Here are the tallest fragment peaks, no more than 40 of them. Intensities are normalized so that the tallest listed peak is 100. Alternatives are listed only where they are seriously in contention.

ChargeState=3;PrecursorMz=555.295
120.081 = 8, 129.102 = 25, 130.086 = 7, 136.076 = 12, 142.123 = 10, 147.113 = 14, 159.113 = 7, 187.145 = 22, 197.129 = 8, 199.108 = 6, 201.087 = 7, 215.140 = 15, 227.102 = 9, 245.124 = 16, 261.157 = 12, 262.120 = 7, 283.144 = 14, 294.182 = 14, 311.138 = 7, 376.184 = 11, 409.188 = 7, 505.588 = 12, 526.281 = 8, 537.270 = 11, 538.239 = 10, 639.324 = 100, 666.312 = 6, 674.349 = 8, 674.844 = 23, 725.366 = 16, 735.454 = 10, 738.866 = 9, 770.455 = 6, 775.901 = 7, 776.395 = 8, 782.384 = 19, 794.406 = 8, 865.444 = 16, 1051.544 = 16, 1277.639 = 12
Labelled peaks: 120.081 [imm(F)], 129.102 [y1-H2O], 130.086 [y1-NH3], 147.113 [y1], 187.145 [a2], 197.129 [b2-H2O], 199.108 [PE-CO internal], 215.140 [b2], 227.102 [PE internal], 262.120 [NF internal], 526.281 [y9^2], 537.270 [y4], 639.324 [y11^2], 666.312 [y5], 674.844 [y12^2], 725.366 [y13^2], 776.395 [y6-H2O], 794.406 [y6], 865.444 [y7], 1051.544 [y9], 1277.639 [y11]
Proposed peptide: LTTAPESVAKENFEK (90%)
Modified residues: none; Formula: C73H118N18O26; Calculated mass: 1662.8465 Da; Intensity explained: 64%; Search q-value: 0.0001; Species: Methanococcus maripaludis; Observed mass: 1662.863 Da; Stretches of unproven order: L1-T2, P5-E6, S7-V8, N12-E14

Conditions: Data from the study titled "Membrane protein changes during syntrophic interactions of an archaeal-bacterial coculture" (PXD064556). Species listed for the study: Nitratidesulfovibrio vulgaris str. Hildenborough and Methanococcus maripaludis S2. Conditions of this sample: treatment: monoculture; material: whole cells; medium: CCMA medium, anaerobic, 37 °C; time: stationary phase. Proteins were proteolysed with trypsin. MS instrument: Orbitrap Exploris 480 | fragmentation: HCD.